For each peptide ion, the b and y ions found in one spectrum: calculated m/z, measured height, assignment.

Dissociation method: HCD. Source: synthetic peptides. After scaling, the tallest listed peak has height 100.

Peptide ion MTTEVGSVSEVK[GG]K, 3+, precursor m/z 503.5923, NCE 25
1046.584  7 y9
947.516  18 y8
890.494  8 y7
803.462  13 y6
706.308  16 b7
704.394  100 y5
689.365  19 y12++
638.841  24 y11++
619.276  5 b6
617.362  30 y4
588.317  4 y10++
562.254  7 b5
523.796  9 y9++
488.319  31 y3
474.261  4 y8++
463.186  7 b4
445.751  3 y7++
402.235  6 y6++
389.251  22 y2
352.701  27 y5++
233.095  15 b2
147.113  14 y1

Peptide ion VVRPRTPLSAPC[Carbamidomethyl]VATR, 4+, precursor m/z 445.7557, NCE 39
1077.653  2 b10
1006.616  2 b9
703.356  8 y6
667.872  11 b12++
606.303  38 y5
587.856  8 b11++
539.330  100 b10++
503.811  76 b9++
460.295  11 b8++
446.272  91 y4
403.753  1 b7++
355.245  9 b3
352.181  10 y6++
347.204  90 y3
304.703  4 b5++
276.167  20 y2
199.144  4 b2
175.119  49 y1
174.106  1 y3++

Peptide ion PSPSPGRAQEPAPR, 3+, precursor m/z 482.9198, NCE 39
768.400  13 y7
697.363  6 y6
675.350  47 y13++
636.820  2 b13++
631.834  97 y12++
588.294  5 b12++
583.307  55 y11++
569.304  6 y5
539.791  100 y10++
491.265  7 y9++
462.754  2 y8++
440.262  71 y4
343.209  2 y3
272.172  9 y2
220.634  1 y4++
185.092  38 b2
175.119  13 y1
172.108  1 y3++

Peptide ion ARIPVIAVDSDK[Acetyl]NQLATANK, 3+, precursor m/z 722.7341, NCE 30
1346.655  16 y12
1231.628  12 y11
1144.596  11 y10
1137.626  17 b11
1029.569  13 y9
1022.599  4 b10
935.567  32 b9
859.463  41 y8
831.962  4 b15++
820.540  36 b8
775.420  17 b14++
745.420  13 y7
721.472  84 b7
711.391  6 b13++
650.435  61 b6
617.362  31 y6
537.351  48 b5
515.288  5 y9++
504.278  100 y5
433.241  59 y4
361.240  27 b7++
341.230  11 b3
332.193  30 y3
261.156  39 y2
147.113  23 y1

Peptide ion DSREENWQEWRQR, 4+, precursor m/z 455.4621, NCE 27
731.295  24 b6
666.316  3 y9++
617.253  16 b5
601.794  21 y8++
568.605  11 y12+++
544.773  71 y7++
539.594  9 y11+++
488.210  6 b4
459.191  3 b7++
451.733  100 y6++
387.704  37 y5++
366.151  3 b6++
363.518  7 y7+++
359.167  4 b3
323.183  30 y4++
309.130  3 b5++
303.178  3 y2
203.066  4 b2
175.119  16 y1

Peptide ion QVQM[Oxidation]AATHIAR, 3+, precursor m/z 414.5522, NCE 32
886.456  3 y8
739.421  36 y7
668.384  31 y6
597.347  66 y5
507.761  3 y9++
498.750  43 b9++
496.299  77 y4
443.732  18 y8++
370.214  51 y7++
359.240  100 y3
356.193  3 b3
334.696  33 y6++
299.177  43 y5++
248.653  72 y4++
246.156  59 y2
228.134  13 b2
175.119  36 y1

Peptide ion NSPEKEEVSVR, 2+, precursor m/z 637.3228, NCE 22
1072.563  13 y9
975.511  1 y8
846.468  6 y7
814.358  3 b7
718.373  9 y6
685.315  3 b6
580.301  17 y10++
556.273  1 b5
536.785  100 y9++
460.288  5 y4
428.178  2 b4
423.738  2 y7++
361.219  3 y3
202.082  7 b2
175.119  4 y1

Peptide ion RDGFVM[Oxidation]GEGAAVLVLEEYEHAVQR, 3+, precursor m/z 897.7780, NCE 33
1485.770  18 y12
1418.710  11 b14
1372.686  43 y11
1319.641  32 b13
1273.617  100 y10
1206.557  62 b12
1160.533  84 y9
1145.544  4 b21++
1107.489  66 b11
1036.452  23 b10
1031.490  55 y8
965.415  16 b9
902.448  53 y7
766.401  14 b15++
739.385  29 y6
722.329  18 b6
709.858  5 b14++
686.846  4 y11++
660.324  24 b13++
637.312  17 y10++
610.342  47 y5
603.782  43 b12++
580.770  5 y9++
575.294  12 b5
554.248  61 b11++
518.729  47 b10++
516.249  5 y8++
483.211  22 b9++
473.283  31 y4
454.700  5 b8++
451.728  5 y7++
402.246  13 y3
305.675  15 y5++
303.178  12 y2
272.135  3 b2
175.119  26 y1

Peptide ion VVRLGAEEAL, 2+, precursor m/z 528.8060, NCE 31
957.536  2 y9
925.510  48 b9
858.468  10 y8
854.473  100 b8
725.430  44 b7
596.388  15 b6
525.351  3 b5
468.329  2 b4
463.259  2 b9++
427.740  17 b8++
363.219  7 b7++
355.245  9 b3
332.182  1 y3
298.698  1 b6++
203.139  26 y2
199.144  4 b2
132.102  34 y1